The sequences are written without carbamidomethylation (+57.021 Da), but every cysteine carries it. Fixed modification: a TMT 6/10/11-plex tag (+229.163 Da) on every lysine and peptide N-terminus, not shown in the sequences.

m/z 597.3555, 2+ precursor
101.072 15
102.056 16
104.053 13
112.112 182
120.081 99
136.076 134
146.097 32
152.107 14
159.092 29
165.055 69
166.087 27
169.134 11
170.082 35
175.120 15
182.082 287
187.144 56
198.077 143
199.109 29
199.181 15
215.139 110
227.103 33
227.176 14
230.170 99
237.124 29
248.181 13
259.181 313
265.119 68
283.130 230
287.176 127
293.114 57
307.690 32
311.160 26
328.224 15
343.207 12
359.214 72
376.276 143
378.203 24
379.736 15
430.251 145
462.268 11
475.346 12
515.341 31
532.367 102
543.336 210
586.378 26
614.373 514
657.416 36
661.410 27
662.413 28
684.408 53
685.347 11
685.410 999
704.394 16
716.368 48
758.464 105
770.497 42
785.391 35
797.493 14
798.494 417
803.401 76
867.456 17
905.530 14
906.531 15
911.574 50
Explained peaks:
  182.082 y1
  283.130 y2
  359.214 b1
  430.251 b2
  543.336 b3
  614.373 b4
  685.410 b5
  798.494 b6
  911.574 b7
  265.119 y2-H2O
  378.203 y3-H2O
  515.341 a3
  586.378 a4
  657.416 a5
  770.497 a6
  187.144 int(LT-CO)
  199.181 int(LL-CO)
  215.139 int(LT)
  227.176 int(LL)
  328.224 int(LLT)
  102.056 imm(E)
  136.076 imm(Y)
  230.170 whole tag
Possible sequences: {"EALAALLTY": "firm, 99%"}
Chemical formula: C53[13C]4H93N10[15N]O16; Calculated mass: 1192.6906 Da; Intensity explained: 63%; From protein: Protein transport protein Sec31A (SEC31B, I3KGK6); Neutral mass: 1192.696 Da; Cleavage: one end was not made by the enzyme; Order taken from the database: none

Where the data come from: Derived from Oreochromis niloticus niloticus. Recorded for this sample: fraction: 5. The sample was digested using trypsin. Instrument: Q Exactive (fragmentation by HCD).